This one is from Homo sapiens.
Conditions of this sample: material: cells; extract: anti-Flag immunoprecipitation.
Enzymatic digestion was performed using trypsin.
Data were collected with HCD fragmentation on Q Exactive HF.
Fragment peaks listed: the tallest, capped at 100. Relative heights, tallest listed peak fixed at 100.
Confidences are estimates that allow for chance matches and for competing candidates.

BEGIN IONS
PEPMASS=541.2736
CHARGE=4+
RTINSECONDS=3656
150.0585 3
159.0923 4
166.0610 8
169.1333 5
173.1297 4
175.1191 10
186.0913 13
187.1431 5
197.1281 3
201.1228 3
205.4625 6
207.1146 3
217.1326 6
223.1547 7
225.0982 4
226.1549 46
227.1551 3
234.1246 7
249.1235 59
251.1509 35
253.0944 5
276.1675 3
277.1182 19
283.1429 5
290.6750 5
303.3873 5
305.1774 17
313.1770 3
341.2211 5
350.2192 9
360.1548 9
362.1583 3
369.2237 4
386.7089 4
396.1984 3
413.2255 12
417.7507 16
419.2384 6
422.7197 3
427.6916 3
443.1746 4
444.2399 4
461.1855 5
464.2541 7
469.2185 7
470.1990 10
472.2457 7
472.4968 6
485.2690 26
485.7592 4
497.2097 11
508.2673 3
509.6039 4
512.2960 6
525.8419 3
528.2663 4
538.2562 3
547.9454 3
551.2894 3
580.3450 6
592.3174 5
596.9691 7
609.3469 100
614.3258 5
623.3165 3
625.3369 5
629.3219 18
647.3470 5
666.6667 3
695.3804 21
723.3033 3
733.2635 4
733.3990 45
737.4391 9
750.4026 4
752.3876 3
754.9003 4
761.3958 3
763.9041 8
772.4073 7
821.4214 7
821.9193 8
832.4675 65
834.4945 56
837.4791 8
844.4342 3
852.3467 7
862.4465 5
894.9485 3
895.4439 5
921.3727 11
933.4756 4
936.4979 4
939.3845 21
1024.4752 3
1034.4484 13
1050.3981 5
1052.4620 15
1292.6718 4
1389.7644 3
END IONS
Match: FEPFDHPEESIPKPVHTR, probability 0.99
Formula: C99H144N26O29
Calculated monoisotopic mass: 2161.0593 Da
Explained intensity: 44%
Cleavages seen: 13 of 17
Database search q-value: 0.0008
Protein match: Zinc finger CCHC domain-containing protein 8 (ZCCHC8, Q6NZY4)
Protein positions: 13-30
Species: Homo sapiens
Neutral mass: 2161.065 Da
Peptide ends: one end was not made by the enzyme
Order taken from the database: F1-E2, E8-I11
What each peak is: 175.1191: y1, 276.1675: y2, 413.2255: y3, 207.1146: y3^2, 512.2960: y4, 609.3469: y5, 305.1774: y5^2, 737.4391: y6, 369.2237: y6^2, 834.4945: y7, 417.7507: y7^2, 1292.6718: y11, 1389.7644: y12, 695.3804: y12^2, 763.9041: y13^2, 509.6039: y13^3, 821.4214: y14^2, 547.9454: y14^3, 894.9485: y15^2, 596.9691: y15^3, 629.3219: y16^3, 472.2457: y16^4, 277.1182: b2, 396.1984: y3-17, 592.3174: y5-17, 754.9003: y13-18^2, 249.1235: a2, 360.1548: internal PFD, 443.1746: internal PEES, 472.4968: y16^4 13C, 821.9193: y14^2 13C, 895.4439: y15^2 13C